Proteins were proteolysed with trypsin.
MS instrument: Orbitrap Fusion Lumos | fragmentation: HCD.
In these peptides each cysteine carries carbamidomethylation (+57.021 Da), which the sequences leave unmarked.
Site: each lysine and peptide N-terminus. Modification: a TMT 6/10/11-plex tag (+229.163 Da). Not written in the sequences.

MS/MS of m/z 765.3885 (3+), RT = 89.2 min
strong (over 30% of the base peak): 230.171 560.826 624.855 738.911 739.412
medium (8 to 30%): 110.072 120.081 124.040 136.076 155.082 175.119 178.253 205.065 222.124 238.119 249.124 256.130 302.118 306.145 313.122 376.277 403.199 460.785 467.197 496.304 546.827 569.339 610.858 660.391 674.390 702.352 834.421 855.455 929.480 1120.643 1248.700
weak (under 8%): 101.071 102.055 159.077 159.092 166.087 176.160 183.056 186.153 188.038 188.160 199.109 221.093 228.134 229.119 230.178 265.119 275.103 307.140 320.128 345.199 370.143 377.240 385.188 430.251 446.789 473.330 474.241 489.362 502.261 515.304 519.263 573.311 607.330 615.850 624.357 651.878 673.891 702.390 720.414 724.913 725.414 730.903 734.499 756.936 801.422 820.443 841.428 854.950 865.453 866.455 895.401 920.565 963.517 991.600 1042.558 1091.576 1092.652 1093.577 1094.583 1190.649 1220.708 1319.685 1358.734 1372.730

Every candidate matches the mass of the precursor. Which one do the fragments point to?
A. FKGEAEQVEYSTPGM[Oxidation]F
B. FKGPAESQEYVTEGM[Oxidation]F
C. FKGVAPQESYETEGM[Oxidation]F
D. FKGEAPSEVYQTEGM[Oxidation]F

Option A, FKGEAEQVEYSTPGM[Oxidation]F. Matched b and y ions per candidate: 17 for A, 5 for B, 5 for C and 10 for D.

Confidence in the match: very likely, 95%
Interpreted peaks: 166.087 (y_1), 313.122 (y_2), 370.143 (y_3), 467.197 (y_4), 377.240 (b_1), 734.499 (b_2), 920.565 (b_4), 460.785 (b_4 2+), 991.600 (b_5), 496.304 (b_5 2+), 1120.643 (b_6), 560.826 (b_6 2+), 1248.700 (b_7), 624.855 (b_7 2+), 674.390 (b_8 2+), 738.911 (b_9 2+), 820.443 (b_10 2+), 249.124 (y_2-CH4SO), 306.145 (y_3-CH4SO), 403.199 (y_4-CH4SO), 615.850 (b_7-H2O 2+), 854.950 (b_11-H2O 2+), 1092.652 (a_6), 1220.708 (a_7), 238.119 (internal-TPG-H2O), 256.130 (internal-TPG), 302.118 (internal-PGM[Oxidation]), 101.071 (Q immonium), 102.055 (E immonium), 120.081 (F immonium), 136.076 (Y immonium), 230.171 (intact tag), 739.412 (b_9 2+ isotope)